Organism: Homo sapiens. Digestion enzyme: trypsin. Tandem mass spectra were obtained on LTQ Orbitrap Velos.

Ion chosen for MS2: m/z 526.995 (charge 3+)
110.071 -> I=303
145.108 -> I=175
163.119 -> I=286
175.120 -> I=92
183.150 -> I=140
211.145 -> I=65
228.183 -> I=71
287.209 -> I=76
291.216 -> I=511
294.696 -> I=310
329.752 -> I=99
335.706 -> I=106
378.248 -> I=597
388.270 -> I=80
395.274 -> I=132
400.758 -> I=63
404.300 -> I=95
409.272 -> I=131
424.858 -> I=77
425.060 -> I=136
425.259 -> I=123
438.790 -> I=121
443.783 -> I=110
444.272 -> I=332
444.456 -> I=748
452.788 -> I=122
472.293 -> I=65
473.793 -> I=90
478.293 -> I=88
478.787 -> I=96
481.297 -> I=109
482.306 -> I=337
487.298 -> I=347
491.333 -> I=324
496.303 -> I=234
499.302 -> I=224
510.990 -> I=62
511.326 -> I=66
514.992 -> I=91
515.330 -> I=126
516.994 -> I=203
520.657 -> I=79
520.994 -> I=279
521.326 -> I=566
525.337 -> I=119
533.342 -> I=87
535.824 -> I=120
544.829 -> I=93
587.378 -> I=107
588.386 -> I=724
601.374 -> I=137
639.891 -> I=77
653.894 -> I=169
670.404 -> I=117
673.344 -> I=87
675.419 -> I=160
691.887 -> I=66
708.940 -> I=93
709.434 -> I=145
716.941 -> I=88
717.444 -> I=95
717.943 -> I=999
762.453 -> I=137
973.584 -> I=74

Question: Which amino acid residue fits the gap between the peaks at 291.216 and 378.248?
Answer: They sit 87.032 apart, and that matches serine (S) (residue mass 87.032).

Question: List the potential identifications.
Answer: [iTRAQ4plex]-RK[iTRAQ4plex]IMSSPLSK[iTRAQ4plex]
Match confidence: 99%

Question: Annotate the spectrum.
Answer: whole tag at 145.108 | internal-PL-CO at 183.150 | internal-PL at 211.145 | b2++ at 287.209 | y1 at 291.216 | y4++ at 294.696 | y2 at 378.248 | b4-NH3++ at 400.758 | b4++ at 409.272 | b5-H2O++ at 443.783 | b5-NH3++ at 444.272 | b5++ at 452.788 | b6-H2O++ at 487.298 | y3 at 491.333 | b6++ at 496.303 | precursor-H2O+++ at 520.994 | precursor-NH3+++ at 521.326 | b7-H2O++ at 535.824 | b7++ at 544.829 | y4 at 588.386 | b8++ at 601.374 | y9++ at 639.891 | y5 at 675.419 | y6 at 762.453 | b6-H2O at 973.584

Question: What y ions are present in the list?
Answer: y1, y2, y3, y4, y5, y6 and y9.

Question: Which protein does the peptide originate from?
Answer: Ribosomal protein uL24-like (RPL26L1, Q9UNX3), residues 27 to 36 (other genes whose proteins hold it: 1).